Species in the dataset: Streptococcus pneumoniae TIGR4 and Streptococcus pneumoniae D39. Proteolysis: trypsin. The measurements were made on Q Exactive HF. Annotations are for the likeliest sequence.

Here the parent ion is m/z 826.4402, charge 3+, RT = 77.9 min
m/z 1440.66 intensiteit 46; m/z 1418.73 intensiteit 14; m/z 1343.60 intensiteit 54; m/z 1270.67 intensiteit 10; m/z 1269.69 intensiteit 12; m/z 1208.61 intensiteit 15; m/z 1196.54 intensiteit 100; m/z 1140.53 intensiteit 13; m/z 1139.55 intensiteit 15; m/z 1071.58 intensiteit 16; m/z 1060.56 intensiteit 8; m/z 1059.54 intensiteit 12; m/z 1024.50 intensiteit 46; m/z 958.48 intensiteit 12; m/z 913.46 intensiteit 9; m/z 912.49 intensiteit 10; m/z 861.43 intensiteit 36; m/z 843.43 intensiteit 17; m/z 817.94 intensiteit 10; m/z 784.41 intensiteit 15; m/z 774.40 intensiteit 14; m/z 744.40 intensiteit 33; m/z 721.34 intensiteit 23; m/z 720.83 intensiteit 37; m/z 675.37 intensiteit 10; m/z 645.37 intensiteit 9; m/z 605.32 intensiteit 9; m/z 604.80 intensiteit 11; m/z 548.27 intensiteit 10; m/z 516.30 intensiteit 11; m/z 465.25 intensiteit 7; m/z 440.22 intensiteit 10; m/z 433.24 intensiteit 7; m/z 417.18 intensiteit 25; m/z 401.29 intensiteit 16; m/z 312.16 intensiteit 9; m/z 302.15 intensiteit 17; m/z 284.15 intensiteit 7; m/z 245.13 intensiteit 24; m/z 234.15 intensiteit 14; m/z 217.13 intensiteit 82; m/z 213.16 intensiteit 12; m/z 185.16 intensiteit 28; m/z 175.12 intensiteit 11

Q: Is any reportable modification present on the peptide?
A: None.

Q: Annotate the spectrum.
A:
y2 +SK 234.15
y4 +QA 433.24
y5 +D 548.27
y7 +PV 744.40
y9 +DV 958.48
y10 +L 1071.58
y11 +H 1208.61
b8 784.41
b9 +Q 912.49
b10 +F 1059.54
b12 +PI 1269.69
b15++ +HLD 817.94
y14-H2O++ 774.40

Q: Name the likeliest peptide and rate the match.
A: KALEADGVQFPIHLDVPVDQASK
Confidence: 99%

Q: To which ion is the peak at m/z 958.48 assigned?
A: Ion: y9. m/z: 958.48. Corresponds to the last 9 residues (DVPVDQASK), charge 1+.